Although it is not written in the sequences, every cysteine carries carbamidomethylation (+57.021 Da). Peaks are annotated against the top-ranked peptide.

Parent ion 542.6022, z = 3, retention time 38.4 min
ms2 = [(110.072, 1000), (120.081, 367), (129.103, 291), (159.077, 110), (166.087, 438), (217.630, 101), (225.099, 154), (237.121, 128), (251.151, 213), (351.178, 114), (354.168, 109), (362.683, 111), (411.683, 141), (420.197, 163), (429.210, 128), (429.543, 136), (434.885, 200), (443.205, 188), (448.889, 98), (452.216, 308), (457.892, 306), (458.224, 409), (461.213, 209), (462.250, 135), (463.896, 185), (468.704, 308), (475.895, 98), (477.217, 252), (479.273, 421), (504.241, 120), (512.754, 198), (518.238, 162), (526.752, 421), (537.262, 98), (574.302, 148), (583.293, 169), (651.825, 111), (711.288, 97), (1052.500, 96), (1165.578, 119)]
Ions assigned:
* 110.072 = Imm-H
* 120.081 = Imm-F
* 159.077 = int SA
* 166.087 = y1
* 225.099 = int HS
* 237.121 = y2
* 251.151 = int LH
* 351.178 = int NVH
* 354.168 = b6-NH3++
* 362.683 = b6++
* 411.683 = b7-NH3++
* 420.197 = b7++
* 443.205 = y4-H2O
* 461.213 = y4
* 462.250 = b4-NH3
* 468.704 = b8-NH3++
* 477.217 = b8++
* 479.273 = b4
* 518.238 = b9-NH3++
* 526.752 = b9++
* 574.302 = y5
* 583.293 = b10++
* 651.825 = b11++
* 1052.500 = b9
* 1165.578 = b10
Putative IDs: {"KNVHMNDNVLHSAF": "confident, 99%"}
Molecular formula: C70H108N22O21S; Calculated monoisotopic mass: 1624.7780 Da; Explained intensity: 68%; Source protein: GDP-L-fucose synthase (GFUS, Q13630); Taxon: Homo sapiens; Precursor neutral mass: 1624.785 Da; Order taken from the database: K1-H4, M5-N6

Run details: The sample is from Homo sapiens. Fragmentation type: HCD.